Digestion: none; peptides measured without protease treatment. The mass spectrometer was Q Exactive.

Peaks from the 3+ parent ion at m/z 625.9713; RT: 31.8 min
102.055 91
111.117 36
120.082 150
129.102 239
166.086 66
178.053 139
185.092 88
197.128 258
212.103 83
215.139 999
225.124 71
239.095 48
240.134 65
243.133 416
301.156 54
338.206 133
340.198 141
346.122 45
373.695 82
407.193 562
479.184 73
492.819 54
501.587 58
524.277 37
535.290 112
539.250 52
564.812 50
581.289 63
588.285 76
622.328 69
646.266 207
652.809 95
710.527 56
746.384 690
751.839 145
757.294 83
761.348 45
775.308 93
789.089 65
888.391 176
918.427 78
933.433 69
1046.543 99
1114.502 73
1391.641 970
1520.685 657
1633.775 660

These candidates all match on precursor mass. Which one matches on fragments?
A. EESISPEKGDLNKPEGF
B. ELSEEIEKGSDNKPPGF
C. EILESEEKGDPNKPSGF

Pick C, EILESEEKGDPNKPSGF. In terms of matched b and y ions, the counts are 2 for A, 6 for B and 12 for C.

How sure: confident
Matched peaks: 102.055 a1 | 120.082 Imm-F | 166.086 y1 | 185.092 internal-PS | 212.103 internal-PN | 215.139 a2 | 225.124 b2-H2O | 243.133 b2 | 338.206 b3-H2O | 340.198 internal-PNK | 346.122 internal-ESE | 373.695 y7^2 | 407.193 y4 | 535.290 y5 | 588.285 y11^2 | 652.809 y12^2 | 746.384 y7 | 751.839 y14-H2O^2 | 918.427 y9 | 1391.641 y13 | 1520.685 y14 | 1633.775 y15